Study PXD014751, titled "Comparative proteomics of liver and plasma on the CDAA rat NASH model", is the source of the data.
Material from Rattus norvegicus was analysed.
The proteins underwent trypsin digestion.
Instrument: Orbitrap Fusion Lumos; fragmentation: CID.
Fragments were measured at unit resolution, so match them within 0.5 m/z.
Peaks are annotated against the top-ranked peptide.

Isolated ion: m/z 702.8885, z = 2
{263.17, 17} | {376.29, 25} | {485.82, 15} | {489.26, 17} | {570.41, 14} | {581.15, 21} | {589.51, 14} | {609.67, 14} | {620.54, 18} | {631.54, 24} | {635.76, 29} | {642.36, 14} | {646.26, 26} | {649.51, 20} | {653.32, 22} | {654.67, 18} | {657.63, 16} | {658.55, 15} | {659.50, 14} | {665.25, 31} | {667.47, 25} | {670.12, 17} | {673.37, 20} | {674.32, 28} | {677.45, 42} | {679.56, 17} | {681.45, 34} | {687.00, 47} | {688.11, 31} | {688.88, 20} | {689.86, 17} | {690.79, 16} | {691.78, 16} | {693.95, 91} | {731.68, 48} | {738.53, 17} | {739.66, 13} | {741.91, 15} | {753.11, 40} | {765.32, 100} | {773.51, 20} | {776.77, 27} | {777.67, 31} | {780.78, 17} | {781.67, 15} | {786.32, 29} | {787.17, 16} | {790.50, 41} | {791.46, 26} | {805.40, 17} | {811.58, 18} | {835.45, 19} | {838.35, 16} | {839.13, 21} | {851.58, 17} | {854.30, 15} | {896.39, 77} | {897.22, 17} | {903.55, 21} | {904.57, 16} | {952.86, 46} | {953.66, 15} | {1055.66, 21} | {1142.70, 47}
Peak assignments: 263.17 -> y2 +PM[Oxidation]; 835.45 -> y8; 570.41 -> b4; 851.58 -> b7 +PAL; 1055.66 -> b9 +GF; 1142.70 -> b10 +S; 649.51 -> b5-H2O; 667.47 -> b5 or y6; 738.53 -> b6 or y7; 693.95 -> prec-H2O^2
Peptide call: [TMT6plex]-AVGIPALGFSPM[Oxidation]
Estimated probability: 0.30